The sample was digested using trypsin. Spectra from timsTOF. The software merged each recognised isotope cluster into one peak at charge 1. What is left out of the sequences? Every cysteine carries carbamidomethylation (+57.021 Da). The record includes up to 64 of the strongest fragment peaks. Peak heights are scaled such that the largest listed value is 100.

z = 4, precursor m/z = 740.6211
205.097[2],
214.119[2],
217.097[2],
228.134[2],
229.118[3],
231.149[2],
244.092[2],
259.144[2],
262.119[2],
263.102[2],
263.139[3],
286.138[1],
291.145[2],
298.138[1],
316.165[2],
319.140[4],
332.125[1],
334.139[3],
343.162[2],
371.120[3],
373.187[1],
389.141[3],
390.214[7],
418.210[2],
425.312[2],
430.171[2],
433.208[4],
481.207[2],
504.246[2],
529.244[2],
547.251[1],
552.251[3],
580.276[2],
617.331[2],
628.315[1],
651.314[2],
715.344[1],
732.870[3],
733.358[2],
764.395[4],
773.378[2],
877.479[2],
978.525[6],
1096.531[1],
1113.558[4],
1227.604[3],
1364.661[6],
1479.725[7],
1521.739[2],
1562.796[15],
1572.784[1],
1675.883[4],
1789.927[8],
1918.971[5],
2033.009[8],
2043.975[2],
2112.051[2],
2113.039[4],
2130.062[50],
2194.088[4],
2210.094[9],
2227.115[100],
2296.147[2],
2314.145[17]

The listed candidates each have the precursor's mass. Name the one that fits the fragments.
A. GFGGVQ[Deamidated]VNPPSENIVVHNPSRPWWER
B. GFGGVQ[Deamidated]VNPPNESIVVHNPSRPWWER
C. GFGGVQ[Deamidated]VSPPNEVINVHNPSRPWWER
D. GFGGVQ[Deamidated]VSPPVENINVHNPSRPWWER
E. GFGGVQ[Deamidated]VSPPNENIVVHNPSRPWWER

Answer: E
In terms of matched b and y ions, the counts are 14 for A, 12 for B, 16 for C, 14 for D and 18 for E.

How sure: secure
Ion assignments:
773.378 y5
1113.558 y8
1227.604 y9
1364.661 y10
1562.796 y12
1675.883 y13
1789.927 y14
1918.971 y15
2033.009 y16
2130.062 y17
2227.115 y18
2314.145 y19
205.097 b2
262.119 b3
319.140 b4
418.210 b5
547.251 b6
733.358 b8
1096.531 y8-NH3
2112.051 y17-H2O
2113.039 y17-NH3
2210.094 y18-NH3
2296.147 y19-H2O
529.244 b6-H2O
628.315 b7-H2O
715.344 b8-H2O
1479.725 b15-NH3
291.145 a4
390.214 a5
214.119 internal-GGV
228.134 internal-NI
229.118 internal-VQ[Deamidated]
244.092 internal-NE
286.138 internal-GVQ[Deamidated]
343.162 internal-GGVQ[Deamidated]